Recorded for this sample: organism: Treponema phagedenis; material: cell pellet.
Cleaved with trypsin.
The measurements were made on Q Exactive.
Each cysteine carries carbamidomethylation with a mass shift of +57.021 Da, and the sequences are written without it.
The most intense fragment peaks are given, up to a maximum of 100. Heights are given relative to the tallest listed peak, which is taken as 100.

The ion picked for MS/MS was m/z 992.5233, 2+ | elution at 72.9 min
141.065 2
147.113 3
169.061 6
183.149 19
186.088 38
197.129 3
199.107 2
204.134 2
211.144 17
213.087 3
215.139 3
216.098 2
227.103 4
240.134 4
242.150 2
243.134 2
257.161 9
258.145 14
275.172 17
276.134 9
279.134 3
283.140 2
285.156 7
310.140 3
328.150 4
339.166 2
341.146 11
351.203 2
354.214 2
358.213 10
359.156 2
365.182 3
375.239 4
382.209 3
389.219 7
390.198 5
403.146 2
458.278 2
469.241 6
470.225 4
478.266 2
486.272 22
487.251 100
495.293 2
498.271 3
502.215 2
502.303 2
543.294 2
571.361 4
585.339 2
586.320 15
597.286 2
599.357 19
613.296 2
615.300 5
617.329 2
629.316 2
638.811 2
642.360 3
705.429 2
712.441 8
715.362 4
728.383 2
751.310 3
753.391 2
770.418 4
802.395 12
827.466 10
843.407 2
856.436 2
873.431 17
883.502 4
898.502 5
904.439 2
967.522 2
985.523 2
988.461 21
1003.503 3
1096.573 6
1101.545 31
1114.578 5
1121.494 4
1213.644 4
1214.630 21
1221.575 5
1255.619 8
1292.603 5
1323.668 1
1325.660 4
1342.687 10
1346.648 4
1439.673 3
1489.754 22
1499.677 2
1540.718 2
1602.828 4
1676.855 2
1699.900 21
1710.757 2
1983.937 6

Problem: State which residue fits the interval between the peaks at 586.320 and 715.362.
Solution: With a residue mass of 129.043, glutamate (E) matches the gap of 129.042.

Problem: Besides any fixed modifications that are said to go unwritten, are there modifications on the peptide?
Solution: None to report.

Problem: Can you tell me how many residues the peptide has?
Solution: The peptide has 18 residues.

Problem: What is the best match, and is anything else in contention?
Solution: {"ANVPIFQILDASEVPDQK": "99%"}

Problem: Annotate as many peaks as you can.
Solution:
  147.113 y1
  275.172 y2
  390.198 y3
  487.251 y4
  586.320 y5
  715.362 y6
  802.395 y7
  873.431 y8
  988.461 y9
  1101.545 y10
  1214.630 y11
  1342.687 y12
  1489.754 y13
  1602.828 y14
  1699.900 y15
  186.088 b2
  285.156 b3
  382.209 b4
  495.293 b5
  642.360 b6
  770.418 b7
  883.502 b8
  258.145 y2-NH3
  469.241 y4-H2O
  470.225 y4-NH3
  1325.660 y12-NH3
  169.061 b2-NH3
  365.182 b4-NH3
  478.266 b5-NH3
  753.391 b7-NH3
  257.161 a3
  354.214 a4
  183.149 int(PI-CO)
  197.129 int(VP)
  211.144 int(PI)
  213.087 int(PD)
  242.150 int(QI)
  276.134 int(FQ)
  341.146 int(PDQ)
  358.213 int(PIF)
  389.219 int(IFQ)
  403.146 int(DASE)
  486.272 int(PIFQ)
  502.303 int(IFQI)
  599.357 int(PIFQI)
  712.441 int(PIFQIL)